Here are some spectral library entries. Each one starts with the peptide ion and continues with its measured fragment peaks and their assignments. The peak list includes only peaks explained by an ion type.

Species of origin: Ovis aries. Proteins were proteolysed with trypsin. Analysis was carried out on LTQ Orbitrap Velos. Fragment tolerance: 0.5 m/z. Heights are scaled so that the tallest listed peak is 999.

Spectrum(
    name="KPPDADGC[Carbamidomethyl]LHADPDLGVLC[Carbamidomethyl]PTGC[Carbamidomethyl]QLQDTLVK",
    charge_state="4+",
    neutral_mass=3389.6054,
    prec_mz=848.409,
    peaks=[
    (880.21, 999, "b17^2"),
    (1016.82, 935, "b19^2"),
    (1359.86, 715, "y12"),
    (936.73, 665, "b18^2"),
    (680.66, 635, "y12^2"),
    (816.69, 529, "y7"),
    (760.74, 526, "y13^2"),
    (1360.85, 460, "y12+i"),
    (703.55, 387, "y6"),
    (1104.65, 210, "y9"),
    (1161.74, 203, "y10"),
    (1502.81, 154, "y13-NH3"),
    (944.56, 147, "y8"),
    (745.49, 144, "b14^2"),
    (1115.95, 141, "b21^2"),
    (575.47, 133, "y5"),
    (341.22, 126, "b7^2"),
    (1162.84, 113, "y10+i"),
    (1277.74, 111, "b12"),
    (798.58, 104, "y7-H2O"),
    (704.47, 103, "y6+i"),
    (927.66, 99, "y8-NH3 or b18-H2O^2")
]
)
Probability: 0.99

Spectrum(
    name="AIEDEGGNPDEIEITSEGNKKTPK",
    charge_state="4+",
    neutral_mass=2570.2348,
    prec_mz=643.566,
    peaks=[
    (893.79, 999, "y16^2"),
    (790.50, 591, "y22-H2O^3"),
    (796.54, 455, "y22^3"),
    (596.03, 361, "y16^3"),
    (666.51, 273, "y12^2"),
    (723.25, 254, "y13^2"),
    (786.28, 238, "b8"),
    (558.12, 183, "b5"),
    (615.20, 164, "b6"),
    (672.32, 154, "b7"),
    (227.13, 154, "y2-NH3"),
    (844.86, 143, "y15^2"),
    (244.19, 139, "y2"),
    (429.32, 139, "b4"),
    (314.29, 130, "b3"),
    (768.27, 118, "b8-H2O"),
    (950.53, 112, "y17^2"),
    (1072.23, 111, "y20^2")
]
)
Probability: 0.99